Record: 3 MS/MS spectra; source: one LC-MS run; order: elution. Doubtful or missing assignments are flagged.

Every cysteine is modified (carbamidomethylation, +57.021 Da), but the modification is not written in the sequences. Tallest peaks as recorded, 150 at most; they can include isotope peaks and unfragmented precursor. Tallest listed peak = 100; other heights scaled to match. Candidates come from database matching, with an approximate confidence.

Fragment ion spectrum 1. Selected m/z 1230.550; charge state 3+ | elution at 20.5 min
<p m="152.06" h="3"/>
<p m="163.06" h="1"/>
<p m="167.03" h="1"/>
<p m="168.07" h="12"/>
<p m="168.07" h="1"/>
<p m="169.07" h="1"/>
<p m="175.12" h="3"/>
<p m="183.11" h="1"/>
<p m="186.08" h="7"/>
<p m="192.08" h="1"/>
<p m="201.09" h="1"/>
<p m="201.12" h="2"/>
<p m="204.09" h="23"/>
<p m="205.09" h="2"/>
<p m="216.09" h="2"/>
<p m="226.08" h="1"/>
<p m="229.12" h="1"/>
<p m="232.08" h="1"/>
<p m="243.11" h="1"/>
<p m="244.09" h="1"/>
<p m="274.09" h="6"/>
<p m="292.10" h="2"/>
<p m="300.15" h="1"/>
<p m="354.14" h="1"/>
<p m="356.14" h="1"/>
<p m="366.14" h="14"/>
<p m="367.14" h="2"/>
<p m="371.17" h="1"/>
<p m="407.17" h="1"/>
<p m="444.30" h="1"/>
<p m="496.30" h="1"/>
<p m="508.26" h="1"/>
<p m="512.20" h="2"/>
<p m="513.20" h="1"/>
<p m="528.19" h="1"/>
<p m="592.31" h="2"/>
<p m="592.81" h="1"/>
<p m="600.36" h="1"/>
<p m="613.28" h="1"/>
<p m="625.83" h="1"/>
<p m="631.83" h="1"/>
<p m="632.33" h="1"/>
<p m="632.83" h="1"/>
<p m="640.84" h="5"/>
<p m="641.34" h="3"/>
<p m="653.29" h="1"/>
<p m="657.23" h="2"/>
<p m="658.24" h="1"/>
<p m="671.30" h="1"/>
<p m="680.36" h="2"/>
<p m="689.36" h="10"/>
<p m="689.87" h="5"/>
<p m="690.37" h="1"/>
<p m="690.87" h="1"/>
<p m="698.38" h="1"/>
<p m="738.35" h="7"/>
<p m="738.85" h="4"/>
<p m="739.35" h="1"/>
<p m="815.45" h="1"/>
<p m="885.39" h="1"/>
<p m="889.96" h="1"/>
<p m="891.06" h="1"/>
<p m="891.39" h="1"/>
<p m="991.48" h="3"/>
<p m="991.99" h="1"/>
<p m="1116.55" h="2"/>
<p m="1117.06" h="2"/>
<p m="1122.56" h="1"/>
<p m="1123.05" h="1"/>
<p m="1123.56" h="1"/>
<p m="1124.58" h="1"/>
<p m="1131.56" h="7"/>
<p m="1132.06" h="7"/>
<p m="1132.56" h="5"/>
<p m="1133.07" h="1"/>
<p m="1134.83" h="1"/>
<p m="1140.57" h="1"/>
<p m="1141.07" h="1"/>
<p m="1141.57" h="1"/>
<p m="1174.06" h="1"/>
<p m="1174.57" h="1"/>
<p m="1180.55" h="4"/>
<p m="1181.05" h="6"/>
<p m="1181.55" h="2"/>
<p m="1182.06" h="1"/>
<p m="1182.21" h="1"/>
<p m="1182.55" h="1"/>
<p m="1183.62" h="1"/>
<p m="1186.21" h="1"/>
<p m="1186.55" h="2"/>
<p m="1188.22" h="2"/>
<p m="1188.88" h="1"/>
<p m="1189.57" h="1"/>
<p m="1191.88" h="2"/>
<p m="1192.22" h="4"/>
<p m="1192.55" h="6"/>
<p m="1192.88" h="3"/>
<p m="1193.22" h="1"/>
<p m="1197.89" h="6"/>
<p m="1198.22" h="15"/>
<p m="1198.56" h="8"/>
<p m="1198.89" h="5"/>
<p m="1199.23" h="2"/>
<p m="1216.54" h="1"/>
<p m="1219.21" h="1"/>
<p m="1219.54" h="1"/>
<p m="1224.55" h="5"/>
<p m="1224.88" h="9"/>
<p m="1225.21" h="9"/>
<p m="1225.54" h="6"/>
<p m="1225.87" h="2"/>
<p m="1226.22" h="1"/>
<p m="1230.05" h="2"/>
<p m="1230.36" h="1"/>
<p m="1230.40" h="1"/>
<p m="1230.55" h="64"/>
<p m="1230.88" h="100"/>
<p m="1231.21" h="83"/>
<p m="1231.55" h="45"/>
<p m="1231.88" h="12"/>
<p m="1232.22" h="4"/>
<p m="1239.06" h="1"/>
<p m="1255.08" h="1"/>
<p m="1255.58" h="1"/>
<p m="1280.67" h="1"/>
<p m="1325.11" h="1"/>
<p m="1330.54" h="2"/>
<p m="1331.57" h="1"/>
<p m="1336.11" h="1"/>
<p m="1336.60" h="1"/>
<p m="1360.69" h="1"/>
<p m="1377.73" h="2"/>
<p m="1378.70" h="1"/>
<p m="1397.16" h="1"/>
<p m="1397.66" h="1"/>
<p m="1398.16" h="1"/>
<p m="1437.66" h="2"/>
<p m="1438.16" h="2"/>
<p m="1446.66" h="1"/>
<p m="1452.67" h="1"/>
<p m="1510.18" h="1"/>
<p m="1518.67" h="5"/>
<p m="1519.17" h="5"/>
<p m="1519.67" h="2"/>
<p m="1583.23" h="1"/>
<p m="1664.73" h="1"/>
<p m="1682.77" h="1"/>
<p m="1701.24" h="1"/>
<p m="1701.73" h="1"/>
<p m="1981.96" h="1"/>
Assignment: EVAENQQNQSSDPEEEKGSQPPPAAESQSS[Phospho]LRR
How sure: 45%
Runners-up: EVAENQQNQSSDPEEEKGSQPPPAAESQS[Phospho]SLRR (40%); EVAENQQNQSSDPEEEKGSQPPPAAES[Phospho]QSSLRR (15%)
Assigned peaks under the best match:
- y1, 175.12
- a2, 201.12
- b2, 229.12
- b3, 300.15
- internal PEE, 356.14
- internal NQQ, 371.17
- y3, 444.30
- y9-H3PO4²⁺, 508.26
- y11-H3PO4²⁺, 592.31
- y11-H3PO4²⁺ 13C, 592.81
- y5-H3PO4, 600.36
- internal PEEEK, 613.28
- y12-H3PO4²⁺, 640.84
- y12-H3PO4²⁺ 13C, 641.34
- b6-H2O, 653.29
- b6, 671.30
- y13-H3PO4²⁺, 689.36
- y13-H3PO4²⁺ 13C, 689.87
- y13²⁺, 738.35
- y13²⁺ 13C, 738.85
- y7-H3PO4, 815.45
- y21-H3PO4²⁺, 1131.56
- y21-H3PO4²⁺ 13C, 1132.06
- y21-H3PO4²⁺ 13C2, 1132.56
- y21-H3PO4²⁺ 13C3, 1133.07
- y21²⁺, 1180.55
- y21²⁺ 13C, 1181.05
- y21²⁺ 13C2, 1181.55
- y11-H3PO4, 1183.62
- precursor-H3PO4³⁺, 1197.89
- precursor-H3PO4³⁺ 13C, 1198.22
- precursor-H3PO4³⁺ 13C2, 1198.56
- precursor-H3PO4³⁺ 13C3, 1198.89
- precursor-H2O³⁺, 1224.55
- precursor-H2O³⁺ 13C, 1224.88
- precursor-H2O³⁺ 13C2, 1225.21
- precursor-H2O³⁺ 13C3, 1225.54
- precursor³⁺, 1230.55
- precursor³⁺ 13C, 1230.88
- precursor³⁺ 13C2, 1231.21
- precursor³⁺ 13C3, 1231.55
- y12-H3PO4, 1280.67
- b12, 1330.54
- y13-H3PO4, 1377.73
- y26-H3PO4²⁺, 1397.16
- y26-H3PO4²⁺ 13C, 1397.66
- y26-H3PO4²⁺ 13C2, 1398.16
- y27²⁺, 1510.18

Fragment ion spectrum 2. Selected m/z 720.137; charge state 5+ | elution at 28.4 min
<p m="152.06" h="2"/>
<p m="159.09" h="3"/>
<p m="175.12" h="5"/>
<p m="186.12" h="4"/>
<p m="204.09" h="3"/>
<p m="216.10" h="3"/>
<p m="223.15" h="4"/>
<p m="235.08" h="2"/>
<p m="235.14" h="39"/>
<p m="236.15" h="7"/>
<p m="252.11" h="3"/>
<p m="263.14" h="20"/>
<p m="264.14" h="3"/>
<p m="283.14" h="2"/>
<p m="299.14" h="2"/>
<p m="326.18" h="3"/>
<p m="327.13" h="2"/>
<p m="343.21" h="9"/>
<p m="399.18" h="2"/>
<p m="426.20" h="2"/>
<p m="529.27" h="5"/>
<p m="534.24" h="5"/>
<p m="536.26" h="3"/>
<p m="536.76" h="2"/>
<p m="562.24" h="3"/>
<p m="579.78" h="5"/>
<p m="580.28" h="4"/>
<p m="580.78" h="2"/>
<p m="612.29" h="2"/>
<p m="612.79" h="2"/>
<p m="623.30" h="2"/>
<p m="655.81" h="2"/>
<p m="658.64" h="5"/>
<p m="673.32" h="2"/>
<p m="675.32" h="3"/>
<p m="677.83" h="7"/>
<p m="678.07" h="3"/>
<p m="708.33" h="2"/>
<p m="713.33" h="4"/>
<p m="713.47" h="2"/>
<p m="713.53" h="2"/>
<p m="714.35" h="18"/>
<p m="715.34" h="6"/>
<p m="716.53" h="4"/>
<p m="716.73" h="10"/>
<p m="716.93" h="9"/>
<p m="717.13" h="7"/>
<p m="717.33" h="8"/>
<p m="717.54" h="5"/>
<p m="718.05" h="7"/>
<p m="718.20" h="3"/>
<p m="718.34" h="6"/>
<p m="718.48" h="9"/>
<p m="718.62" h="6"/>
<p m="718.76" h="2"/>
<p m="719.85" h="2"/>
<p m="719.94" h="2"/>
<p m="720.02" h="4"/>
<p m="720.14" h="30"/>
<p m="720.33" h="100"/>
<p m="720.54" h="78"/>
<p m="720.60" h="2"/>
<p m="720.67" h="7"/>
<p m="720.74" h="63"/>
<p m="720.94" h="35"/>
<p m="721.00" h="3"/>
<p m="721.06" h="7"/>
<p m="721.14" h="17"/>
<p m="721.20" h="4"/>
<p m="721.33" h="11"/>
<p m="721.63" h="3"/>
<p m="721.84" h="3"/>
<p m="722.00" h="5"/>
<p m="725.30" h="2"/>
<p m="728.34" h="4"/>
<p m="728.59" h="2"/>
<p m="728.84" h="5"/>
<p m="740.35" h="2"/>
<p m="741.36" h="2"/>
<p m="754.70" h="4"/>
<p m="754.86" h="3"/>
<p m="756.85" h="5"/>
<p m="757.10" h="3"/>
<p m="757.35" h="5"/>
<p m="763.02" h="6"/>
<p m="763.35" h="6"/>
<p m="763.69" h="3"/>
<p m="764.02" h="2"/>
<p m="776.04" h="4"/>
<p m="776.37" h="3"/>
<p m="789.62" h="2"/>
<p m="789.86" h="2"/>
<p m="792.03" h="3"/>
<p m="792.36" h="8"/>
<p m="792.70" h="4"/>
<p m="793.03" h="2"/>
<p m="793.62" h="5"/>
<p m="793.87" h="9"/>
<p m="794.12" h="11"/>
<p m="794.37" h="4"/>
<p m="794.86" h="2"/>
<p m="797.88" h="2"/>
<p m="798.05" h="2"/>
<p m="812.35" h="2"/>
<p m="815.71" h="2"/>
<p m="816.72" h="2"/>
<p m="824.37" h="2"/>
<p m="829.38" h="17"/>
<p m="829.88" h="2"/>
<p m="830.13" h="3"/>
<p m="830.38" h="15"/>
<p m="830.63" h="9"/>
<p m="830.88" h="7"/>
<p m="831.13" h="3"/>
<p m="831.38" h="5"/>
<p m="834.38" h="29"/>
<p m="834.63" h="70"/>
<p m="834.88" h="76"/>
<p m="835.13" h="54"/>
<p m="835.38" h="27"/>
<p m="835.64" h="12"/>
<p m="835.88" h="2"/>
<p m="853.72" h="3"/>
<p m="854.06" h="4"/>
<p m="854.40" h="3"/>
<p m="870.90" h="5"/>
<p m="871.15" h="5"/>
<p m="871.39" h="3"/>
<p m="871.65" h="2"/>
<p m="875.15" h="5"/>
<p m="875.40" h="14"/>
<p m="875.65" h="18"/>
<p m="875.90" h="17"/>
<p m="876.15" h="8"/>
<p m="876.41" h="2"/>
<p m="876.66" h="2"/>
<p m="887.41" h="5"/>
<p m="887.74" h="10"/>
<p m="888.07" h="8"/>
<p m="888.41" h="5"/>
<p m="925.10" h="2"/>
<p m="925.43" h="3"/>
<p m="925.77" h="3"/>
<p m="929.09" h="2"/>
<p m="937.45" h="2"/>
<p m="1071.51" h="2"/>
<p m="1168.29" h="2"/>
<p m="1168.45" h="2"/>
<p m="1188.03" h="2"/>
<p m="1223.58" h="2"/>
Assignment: VYYFNHITNASQWERPSGNSSSGGKN[Deamidated]GQGEPAR
How sure: 98%
Assigned peaks:
- imm. W, 159.09
- y1, 175.12
- a2, 235.14
- a2 13C, 236.15
- b2, 263.14
- b2 13C, 264.14
- y3-NH3, 326.18
- y3, 343.21
- internal FNH, 399.18
- b3, 426.20
- y5, 529.27
- y11²⁺, 536.26
- y11²⁺ 13C, 536.76
- internal YFNH, 562.24
- y12²⁺, 579.78
- y12²⁺ 13C, 580.28
- y12²⁺ 13C2, 580.78
- b10²⁺, 612.29
- b10²⁺ 13C, 612.79
- y13²⁺, 623.30
- b11²⁺, 655.81
- y7, 714.35
- precursor-H2O⁵⁺, 716.53
- precursor-NH3⁵⁺, 716.73
- precursor-NH3⁵⁺ 13C, 716.93
- precursor-NH3⁵⁺ 13C2, 717.13
- precursor-NH3⁵⁺ 13C3, 717.33
- precursor⁵⁺, 720.14
- precursor⁵⁺ 13C, 720.33
- precursor⁵⁺ 13C2, 720.54
- precursor⁵⁺ 13C3, 720.74
- y22³⁺, 763.02
- y22³⁺ 13C, 763.35
- y22³⁺ 13C2, 763.69
- y22³⁺ 13C3, 764.02
- y23³⁺, 792.03
- y8-NH3, 812.35
- b6, 824.37
- y8, 829.38
- y8 13C, 830.38
- y25³⁺, 853.72
- y25³⁺ 13C, 854.06
- y26³⁺, 887.41
- y27³⁺, 925.10
- y27³⁺ 13C, 925.43
- y27³⁺ 13C2, 925.77
- b7, 937.45
- y11, 1071.51
- b10, 1223.58

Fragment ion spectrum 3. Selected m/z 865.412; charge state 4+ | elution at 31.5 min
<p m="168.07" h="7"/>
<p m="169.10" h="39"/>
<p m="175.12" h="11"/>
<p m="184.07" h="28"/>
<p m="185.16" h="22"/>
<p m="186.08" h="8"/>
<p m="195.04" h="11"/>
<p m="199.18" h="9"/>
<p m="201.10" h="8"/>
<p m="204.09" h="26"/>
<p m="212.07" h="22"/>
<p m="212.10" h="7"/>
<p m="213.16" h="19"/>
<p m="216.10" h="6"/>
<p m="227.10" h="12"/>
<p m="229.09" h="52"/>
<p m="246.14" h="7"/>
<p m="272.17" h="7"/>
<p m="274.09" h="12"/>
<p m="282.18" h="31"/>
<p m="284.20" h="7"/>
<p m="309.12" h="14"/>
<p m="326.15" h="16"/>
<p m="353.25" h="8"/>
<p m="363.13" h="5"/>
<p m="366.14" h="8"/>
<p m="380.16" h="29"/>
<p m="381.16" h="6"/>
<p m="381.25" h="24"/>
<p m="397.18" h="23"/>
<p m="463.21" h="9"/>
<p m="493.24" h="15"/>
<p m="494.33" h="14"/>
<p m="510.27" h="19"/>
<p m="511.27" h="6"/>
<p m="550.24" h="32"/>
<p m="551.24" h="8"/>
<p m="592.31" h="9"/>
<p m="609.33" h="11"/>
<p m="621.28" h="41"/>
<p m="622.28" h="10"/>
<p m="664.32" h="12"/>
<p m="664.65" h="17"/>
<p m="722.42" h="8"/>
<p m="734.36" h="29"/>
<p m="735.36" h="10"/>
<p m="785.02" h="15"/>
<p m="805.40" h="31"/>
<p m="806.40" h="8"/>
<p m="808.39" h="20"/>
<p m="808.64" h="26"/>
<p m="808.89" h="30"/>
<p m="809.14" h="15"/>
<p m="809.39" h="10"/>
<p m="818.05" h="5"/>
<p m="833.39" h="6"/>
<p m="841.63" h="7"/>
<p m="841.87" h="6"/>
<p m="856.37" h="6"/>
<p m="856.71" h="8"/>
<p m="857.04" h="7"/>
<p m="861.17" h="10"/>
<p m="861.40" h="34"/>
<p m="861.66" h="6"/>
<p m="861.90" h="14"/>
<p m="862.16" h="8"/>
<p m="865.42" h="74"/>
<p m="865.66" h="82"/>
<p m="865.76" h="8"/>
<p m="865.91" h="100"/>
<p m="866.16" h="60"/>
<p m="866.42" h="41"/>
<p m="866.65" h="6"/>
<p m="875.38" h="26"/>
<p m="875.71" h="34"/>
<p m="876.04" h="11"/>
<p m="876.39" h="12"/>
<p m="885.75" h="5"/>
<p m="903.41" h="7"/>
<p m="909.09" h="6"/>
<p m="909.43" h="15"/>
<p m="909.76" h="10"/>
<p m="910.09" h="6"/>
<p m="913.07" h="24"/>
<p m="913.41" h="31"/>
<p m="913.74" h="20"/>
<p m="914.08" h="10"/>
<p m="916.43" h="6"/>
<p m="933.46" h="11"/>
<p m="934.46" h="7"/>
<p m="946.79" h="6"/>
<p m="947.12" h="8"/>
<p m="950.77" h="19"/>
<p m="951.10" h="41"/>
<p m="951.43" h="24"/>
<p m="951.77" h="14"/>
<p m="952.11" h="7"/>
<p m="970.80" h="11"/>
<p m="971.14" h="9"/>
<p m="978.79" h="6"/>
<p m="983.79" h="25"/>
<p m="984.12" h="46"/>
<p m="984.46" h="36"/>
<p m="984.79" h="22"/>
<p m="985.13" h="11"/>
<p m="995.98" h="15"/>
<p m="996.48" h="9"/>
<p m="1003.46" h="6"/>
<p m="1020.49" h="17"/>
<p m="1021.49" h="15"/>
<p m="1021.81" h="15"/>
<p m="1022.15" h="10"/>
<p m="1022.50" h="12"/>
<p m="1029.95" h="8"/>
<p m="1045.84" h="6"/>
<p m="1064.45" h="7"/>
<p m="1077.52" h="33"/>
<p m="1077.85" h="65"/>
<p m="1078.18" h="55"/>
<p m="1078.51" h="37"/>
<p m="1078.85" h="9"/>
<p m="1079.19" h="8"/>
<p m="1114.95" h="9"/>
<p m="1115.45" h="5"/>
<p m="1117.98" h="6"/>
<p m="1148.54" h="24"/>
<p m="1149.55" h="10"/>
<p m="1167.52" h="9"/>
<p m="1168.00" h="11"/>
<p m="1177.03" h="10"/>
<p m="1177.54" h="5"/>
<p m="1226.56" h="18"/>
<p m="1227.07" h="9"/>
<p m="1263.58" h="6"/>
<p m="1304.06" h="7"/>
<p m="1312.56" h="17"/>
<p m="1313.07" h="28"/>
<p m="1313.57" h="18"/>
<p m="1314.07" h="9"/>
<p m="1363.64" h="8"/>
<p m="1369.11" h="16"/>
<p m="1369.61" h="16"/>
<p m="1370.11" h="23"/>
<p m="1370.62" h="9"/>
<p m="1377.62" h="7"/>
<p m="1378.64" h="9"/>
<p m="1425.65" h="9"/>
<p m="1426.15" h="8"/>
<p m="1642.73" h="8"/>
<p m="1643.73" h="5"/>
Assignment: NNPAIVIIGN[Ammonia-loss]NGQIHYDHQNDGASQALASCQR
How sure: 25%
Runners-up: NNPAIVIIGNN[Ammonia-loss]GQIHYDHQNDGASQALASCQR (25%); NNPAIVIIGNNGQ[Ammonia-loss]IHYDHQNDGASQALASCQR (10%); NNPAIVIIGNNGQIHYDHQ[Ammonia-loss]NDGASQALASCQR (5%)
Assigned peaks under the best match:
- internal PA, 169.10
- y1, 175.12
- internal IV-CO, 185.16
- a2, 201.10
- b2-NH3, 212.07
- internal NP, 212.10
- internal IV, 213.16
- internal SQ, 216.10
- b2, 229.09
- internal PAI, 282.18
- internal AIV, 284.20
- b3-NH3, 309.12
- b3, 326.15
- b4-NH3, 380.16
- b4-NH3 13C, 381.16
- internal PAIV, 381.25
- b4, 397.18
- y3, 463.21
- b5-NH3, 493.24
- internal PAIVI, 494.33
- b5, 510.27
- b5 13C, 511.27
- y4, 550.24
- y4 13C, 551.24
- b6-NH3, 592.31
- b6, 609.33
- y5, 621.28
- y5 13C, 622.28
- b7, 722.42
- y6, 734.36
- y6 13C, 735.36
- y7, 805.40
- y7 13C, 806.40
- y30⁴⁺, 808.39
- y30⁴⁺ 13C, 808.64
- y30⁴⁺ 13C2, 808.89
- y30⁴⁺ 13C3, 809.14
- y23³⁺, 856.37
- y23³⁺ 13C, 856.71
- y23³⁺ 13C2, 857.04
- y24³⁺, 875.38
- y24³⁺ 13C, 875.71
- y24³⁺ 13C2, 876.04
- y24³⁺ 13C3, 876.39
- b26³⁺, 909.09
- b26³⁺ 13C, 909.43
- b26³⁺ 13C2, 909.76
- b26³⁺ 13C3, 910.09
- y25³⁺, 913.07
- y25³⁺ 13C, 913.41
- y25³⁺ 13C2, 913.74
- y25³⁺ 13C3, 914.08
- y8-NH3, 916.43
- y8, 933.46
- y8 13C, 934.46
- b27³⁺, 946.79
- b27³⁺ 13C, 947.12
- y26³⁺, 950.77
- y26³⁺ 13C, 951.10
- y26³⁺ 13C2, 951.43
- y26³⁺ 13C3, 951.77
- y27³⁺, 983.79
- y27³⁺ 13C, 984.12
- y27³⁺ 13C2, 984.46
- y27³⁺ 13C3, 984.79
- y9-NH3, 1003.46
- y9, 1020.49
- y9 13C, 1021.49
- y9 13C2, 1022.50
- y30³⁺, 1077.52
- y30³⁺ 13C, 1077.85
- y30³⁺ 13C2, 1078.18
- y30³⁺ 13C3, 1078.51
- y11, 1148.54
- y11 13C, 1149.55
- y12, 1263.58
- y24-NH3²⁺, 1304.06
- y24²⁺, 1312.56
- y24²⁺ 13C, 1313.07
- y24²⁺ 13C2, 1313.57
- y24²⁺ 13C3, 1314.07
- y25²⁺, 1369.11
- y25²⁺ 13C, 1369.61
- y25²⁺ 13C2, 1370.11
- y25²⁺ 13C3, 1370.62
- y13, 1377.62
- y26²⁺, 1425.65
- y26²⁺ 13C, 1426.15
- y15, 1642.73
- y15 13C, 1643.73

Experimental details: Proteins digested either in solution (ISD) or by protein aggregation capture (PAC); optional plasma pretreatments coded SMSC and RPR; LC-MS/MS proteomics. Digestion: trypsin. Fragment ions were generated by HCD.